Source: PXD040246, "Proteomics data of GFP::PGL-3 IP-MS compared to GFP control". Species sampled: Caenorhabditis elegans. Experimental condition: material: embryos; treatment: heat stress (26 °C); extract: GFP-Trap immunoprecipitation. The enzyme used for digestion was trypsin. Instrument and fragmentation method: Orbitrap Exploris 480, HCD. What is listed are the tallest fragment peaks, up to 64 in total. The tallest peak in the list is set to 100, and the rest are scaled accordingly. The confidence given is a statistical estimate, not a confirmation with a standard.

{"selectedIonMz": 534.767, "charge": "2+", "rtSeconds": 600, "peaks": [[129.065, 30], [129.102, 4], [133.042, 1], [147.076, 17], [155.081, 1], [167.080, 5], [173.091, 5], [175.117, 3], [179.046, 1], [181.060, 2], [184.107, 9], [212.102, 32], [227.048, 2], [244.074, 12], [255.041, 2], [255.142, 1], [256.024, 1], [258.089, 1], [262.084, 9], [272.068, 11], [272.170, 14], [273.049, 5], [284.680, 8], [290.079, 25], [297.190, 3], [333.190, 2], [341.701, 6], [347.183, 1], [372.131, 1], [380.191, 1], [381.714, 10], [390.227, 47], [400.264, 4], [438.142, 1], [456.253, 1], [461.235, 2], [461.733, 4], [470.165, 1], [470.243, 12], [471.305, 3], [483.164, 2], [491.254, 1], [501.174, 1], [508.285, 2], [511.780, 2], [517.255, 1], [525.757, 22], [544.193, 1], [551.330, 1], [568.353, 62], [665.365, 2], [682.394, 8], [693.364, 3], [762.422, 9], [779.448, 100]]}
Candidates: {"EC[Carbamidomethyl]PNPAKPR": "99%"}
Modified residues: carbamidomethylation on C2
Calculated mass: 1067.5182 Da
Intensity explained: 80%
Bonds covered: 8 of 8
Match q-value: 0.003
Precursor neutral mass: 1067.519 Da
Peak assignments: imm. C(cam) 133.042; y1 175.117; internal PN-CO 184.107; internal PN 212.102; y2-NH3 255.142; internal C[Carbamidomethyl]P 258.089; a2 262.084; b2-H2O 272.068; y2 272.170; y5++ 284.680; b2 290.079; internal PAK 297.190; y6-NH3++ 333.190; y6++ 341.701; internal C[Carbamidomethyl]PN 372.131; internal PNPA 380.191; y7-NH3++ 381.714; y7++ 390.227; y3 400.264; y8-NH3++ 461.733; y8++ 470.243; y4 471.305; b4-H2O 483.164; b4 501.174; internal PNPAK 508.285; parent-H2O++ 525.757; y5-NH3 551.330; y5 568.353; y6-NH3 665.365; y6 682.394; y7-NH3 762.422; y7 779.448